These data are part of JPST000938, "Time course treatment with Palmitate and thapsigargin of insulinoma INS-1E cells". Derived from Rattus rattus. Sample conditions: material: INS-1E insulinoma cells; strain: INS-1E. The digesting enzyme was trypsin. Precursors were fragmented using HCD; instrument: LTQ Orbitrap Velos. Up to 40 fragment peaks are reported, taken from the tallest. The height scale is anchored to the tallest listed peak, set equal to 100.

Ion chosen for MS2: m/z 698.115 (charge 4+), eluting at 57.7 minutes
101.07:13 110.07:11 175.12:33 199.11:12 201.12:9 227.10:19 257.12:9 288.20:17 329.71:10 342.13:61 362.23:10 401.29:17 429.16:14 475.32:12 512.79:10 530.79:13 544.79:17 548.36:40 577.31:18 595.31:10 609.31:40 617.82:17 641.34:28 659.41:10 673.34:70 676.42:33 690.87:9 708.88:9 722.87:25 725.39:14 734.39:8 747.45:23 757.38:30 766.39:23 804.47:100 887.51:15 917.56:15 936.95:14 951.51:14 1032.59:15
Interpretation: (itraq8)-GLTM(ox)LDHEQVSPEDLGAQFLIR
Estimated probability: 99%
Modified residues: an iTRAQ 8-plex tag on the N-terminus and oxidation on M4
Measured neutral mass: 2788.431 Da
Peak identities: y1 at 175.12; y2 at 288.20; y3 at 401.29; y4 at 548.36; y5 at 676.42; y6 at 747.45; y7 at 804.47; y8 at 917.56; y9 at 1032.59; b1 at 362.23; b2 at 475.32; b6 at 951.51; b7 2+ at 544.79; b8 2+ at 609.31; b9 2+ at 673.34; b10 2+ at 722.87; b11 2+ at 766.39; b14 2+ at 936.95; b4-CH4SO at 659.41; b6-CH4SO at 887.51; b11-H2O 2+ at 757.38; internal-PE-CO at 199.11; internal-PE at 227.10; internal-GAQ at 257.12; internal-PED at 342.13; internal-SPED at 429.16; imm. Q at 101.07; imm. H at 110.07